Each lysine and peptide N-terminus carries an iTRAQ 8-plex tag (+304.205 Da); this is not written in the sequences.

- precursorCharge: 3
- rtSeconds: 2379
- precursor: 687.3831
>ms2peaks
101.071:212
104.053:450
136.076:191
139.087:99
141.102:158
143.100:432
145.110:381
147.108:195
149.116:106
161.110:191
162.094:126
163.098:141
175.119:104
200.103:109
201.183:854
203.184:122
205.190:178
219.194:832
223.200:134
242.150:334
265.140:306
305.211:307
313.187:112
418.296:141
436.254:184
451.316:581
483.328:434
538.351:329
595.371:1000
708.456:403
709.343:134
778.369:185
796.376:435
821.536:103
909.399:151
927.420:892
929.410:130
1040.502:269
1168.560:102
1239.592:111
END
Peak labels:
m/z 451.316: y1
m/z 538.351: y2
m/z 595.371: y3
m/z 708.456: y4
m/z 821.536: y5
m/z 436.254: b1
m/z 709.343: b4
m/z 796.376: b5
m/z 927.420: b6
m/z 1040.502: b7
m/z 1168.560: b8
m/z 1239.592: b9
m/z 778.369: b5-H2O
m/z 909.399: b6-H2O
m/z 200.103: internal QA
m/z 242.150: internal LQ
m/z 313.187: internal LQA
m/z 101.071: immonium Q
m/z 104.053: immonium M
m/z 305.211: intact tag
Best hit: MSADSMLQALLGSK
Reliability: secure
PTMs: only the fixed ones; Formula: C74[13C]14H154N22[15N]2O27S2; Monoisotopic mass: 2059.1267 Da; Explained intensity: 55%; Cleavages seen: 11 of 13; Protein: Troponin I2, fast skeletal type (A0A3Q1GBB9); Species: Acanthochromis polyacanthus; Precursor neutral mass: 2059.127 Da; Order not shown by the fragments: S2-D4

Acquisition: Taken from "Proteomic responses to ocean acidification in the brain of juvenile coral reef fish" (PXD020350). Organism(s): Acanthochromis polyacanthus. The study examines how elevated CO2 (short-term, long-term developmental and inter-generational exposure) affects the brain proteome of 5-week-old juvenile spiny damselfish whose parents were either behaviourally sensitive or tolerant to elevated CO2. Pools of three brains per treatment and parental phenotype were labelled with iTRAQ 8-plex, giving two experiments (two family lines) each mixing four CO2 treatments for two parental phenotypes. Conditions of this sample: material: whole brain; time: juvenile, 5 weeks old; extract: protein, tryptic peptides, SCX fractionated; mixed channels: control and elevated CO2 (short-term, long-term, inter-generational) for sensitive and tolerant parental phenotypes. The proteins were cleaved with trypsin. Measurements were performed with Q Exactive HF as the instrument.